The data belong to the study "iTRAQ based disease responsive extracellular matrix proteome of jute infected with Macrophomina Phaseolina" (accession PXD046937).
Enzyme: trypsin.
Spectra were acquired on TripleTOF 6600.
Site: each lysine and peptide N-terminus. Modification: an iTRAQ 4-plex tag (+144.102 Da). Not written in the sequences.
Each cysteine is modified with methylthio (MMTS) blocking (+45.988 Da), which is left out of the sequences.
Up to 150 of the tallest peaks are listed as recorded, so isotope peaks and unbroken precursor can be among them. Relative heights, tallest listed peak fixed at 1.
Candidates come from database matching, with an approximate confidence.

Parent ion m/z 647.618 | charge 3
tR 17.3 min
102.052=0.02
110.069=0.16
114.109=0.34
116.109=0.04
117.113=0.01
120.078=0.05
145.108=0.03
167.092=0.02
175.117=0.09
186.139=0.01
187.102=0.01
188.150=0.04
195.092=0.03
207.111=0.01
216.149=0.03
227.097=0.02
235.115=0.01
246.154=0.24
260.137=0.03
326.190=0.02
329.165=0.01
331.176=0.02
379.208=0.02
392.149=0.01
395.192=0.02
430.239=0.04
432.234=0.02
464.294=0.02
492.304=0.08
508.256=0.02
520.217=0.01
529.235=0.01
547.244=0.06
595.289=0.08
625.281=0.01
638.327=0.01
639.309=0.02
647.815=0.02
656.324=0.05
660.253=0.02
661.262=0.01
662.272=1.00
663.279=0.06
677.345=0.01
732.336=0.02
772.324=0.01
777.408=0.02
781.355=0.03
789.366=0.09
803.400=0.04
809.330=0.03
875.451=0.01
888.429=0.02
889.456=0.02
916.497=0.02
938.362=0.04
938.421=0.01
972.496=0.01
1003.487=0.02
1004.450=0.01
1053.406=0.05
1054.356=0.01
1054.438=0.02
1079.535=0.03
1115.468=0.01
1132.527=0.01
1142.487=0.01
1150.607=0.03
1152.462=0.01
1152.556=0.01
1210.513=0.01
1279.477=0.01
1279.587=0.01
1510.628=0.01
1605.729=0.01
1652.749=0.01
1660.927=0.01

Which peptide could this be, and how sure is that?
DATDDFEDVGHSFDAR (prob. 0.99)

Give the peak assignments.
y1: 175.117
y2: 246.154
y4: 508.256
y5: 595.289
y6: 732.336
y7: 789.366
y7^2: 395.192
y8: 888.429
y11: 1279.587
b1: 260.137
b2: 331.176
b4: 547.244
b5: 662.272
b6: 809.330
b8: 1053.406
b9: 1152.462
y7-NH3: 772.324
y10-NH3: 1115.468
b4-H2O: 529.235
imm H: 110.069
imm F: 120.078
whole tag: 145.108
reporter ion: 114.109
reporter ion: 116.109
reporter ion: 117.113
b5 M+1: 663.279

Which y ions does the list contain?
y1, y2, y4, y5, y6, y7, y8 and y11.

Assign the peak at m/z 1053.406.
m/z 1053.406: b8, the first 8 residues (DATDDFED), charge 1+.

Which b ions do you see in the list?
b1, b2, b4, b5, b6, b8 and b9.